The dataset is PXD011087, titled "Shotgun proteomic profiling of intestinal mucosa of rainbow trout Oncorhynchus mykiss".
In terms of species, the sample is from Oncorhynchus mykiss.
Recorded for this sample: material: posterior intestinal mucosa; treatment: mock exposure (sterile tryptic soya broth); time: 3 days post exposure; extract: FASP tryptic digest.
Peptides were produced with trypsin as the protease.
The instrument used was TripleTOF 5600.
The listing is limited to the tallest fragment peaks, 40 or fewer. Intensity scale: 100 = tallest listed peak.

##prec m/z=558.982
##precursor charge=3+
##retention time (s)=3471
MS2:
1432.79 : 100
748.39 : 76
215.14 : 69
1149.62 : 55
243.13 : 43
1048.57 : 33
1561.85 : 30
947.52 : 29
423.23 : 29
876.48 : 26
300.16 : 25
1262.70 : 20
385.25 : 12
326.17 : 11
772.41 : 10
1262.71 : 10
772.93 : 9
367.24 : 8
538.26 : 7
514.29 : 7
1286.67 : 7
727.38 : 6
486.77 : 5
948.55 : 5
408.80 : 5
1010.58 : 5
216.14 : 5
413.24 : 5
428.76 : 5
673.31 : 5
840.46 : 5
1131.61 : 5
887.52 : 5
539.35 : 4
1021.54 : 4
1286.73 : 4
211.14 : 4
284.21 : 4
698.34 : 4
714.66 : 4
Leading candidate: LEGIITTAKPLDFEK
P(correct): 99%
Lower-ranked matches: none in contention
Mods: none
Theoretical neutral mass: 1673.9240 Da
Intensity explained: 84%
Measured neutral mass: 1673.924 Da
Fragment annotation: int PL 211.14, a2 215.14, b2 243.13, b3 300.16, y5++ 326.17, a4 385.25, b4 413.24, y3 423.23, y6 748.39, y14-H2O++ 772.41, y14-NH3++ 772.93, y7 876.48, y8 947.52, y9 1048.57, y10-H2O 1131.61, y10 1149.62, y11 1262.70, y13 1432.79, y14 1561.85